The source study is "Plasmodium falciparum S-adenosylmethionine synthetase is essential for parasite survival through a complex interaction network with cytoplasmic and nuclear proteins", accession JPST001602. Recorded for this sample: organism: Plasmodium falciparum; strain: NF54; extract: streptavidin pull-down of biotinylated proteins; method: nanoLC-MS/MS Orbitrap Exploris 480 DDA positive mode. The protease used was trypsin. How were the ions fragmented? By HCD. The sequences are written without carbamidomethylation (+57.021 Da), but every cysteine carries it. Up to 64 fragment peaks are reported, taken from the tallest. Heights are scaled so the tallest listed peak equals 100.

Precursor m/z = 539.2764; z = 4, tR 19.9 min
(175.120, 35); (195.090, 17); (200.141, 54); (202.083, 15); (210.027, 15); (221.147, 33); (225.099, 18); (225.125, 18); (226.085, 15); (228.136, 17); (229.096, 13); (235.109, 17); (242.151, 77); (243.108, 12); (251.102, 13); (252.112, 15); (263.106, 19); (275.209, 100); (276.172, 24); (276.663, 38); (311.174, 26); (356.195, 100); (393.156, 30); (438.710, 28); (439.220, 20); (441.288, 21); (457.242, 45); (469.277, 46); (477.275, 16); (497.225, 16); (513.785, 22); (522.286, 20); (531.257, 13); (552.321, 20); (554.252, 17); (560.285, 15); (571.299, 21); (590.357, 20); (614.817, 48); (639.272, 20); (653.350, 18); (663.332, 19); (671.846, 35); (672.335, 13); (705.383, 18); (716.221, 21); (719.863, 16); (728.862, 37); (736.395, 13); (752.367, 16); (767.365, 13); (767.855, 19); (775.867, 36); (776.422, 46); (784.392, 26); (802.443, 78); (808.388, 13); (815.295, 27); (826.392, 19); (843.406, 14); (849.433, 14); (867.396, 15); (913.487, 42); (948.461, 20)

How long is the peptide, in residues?
Number of residues: 19.

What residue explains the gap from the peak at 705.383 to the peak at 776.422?
The spacing of 71.039 matches alanine (A), whose residue mass is 71.037.

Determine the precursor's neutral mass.
Using (m/z − 1.00728) × 4, the mass is 2153.076 Da.

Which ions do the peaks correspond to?
200.141 = internal-NI-CO, 202.083 = internal-NS, 225.125 = b2-NH3, 228.136 = internal-NI, 229.096 = internal-NN, 242.151 = b2, 243.108 = internal-QN, 275.209 = y2, 356.195 = b3, 441.288 = a4, 457.242 = y8++, 469.277 = b4, 477.275 = y4, 513.785 = y9++, 552.321 = b5-H2O, 571.299 = y10++, 590.357 = y5, 614.817 = y11++, 663.332 = y12-NH3++, 671.846 = y12++, 705.383 = y6, 719.863 = y13-H2O++, 728.862 = y13++, 776.422 = y7, 843.406 = y15++, 913.487 = y8, 948.461 = y17-NH3++

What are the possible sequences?
1) IQNITQNNSDLHADISDKK: 0.99

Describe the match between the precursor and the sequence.
m/z calculated: 539.2751. Resulting error: +2.4 ppm.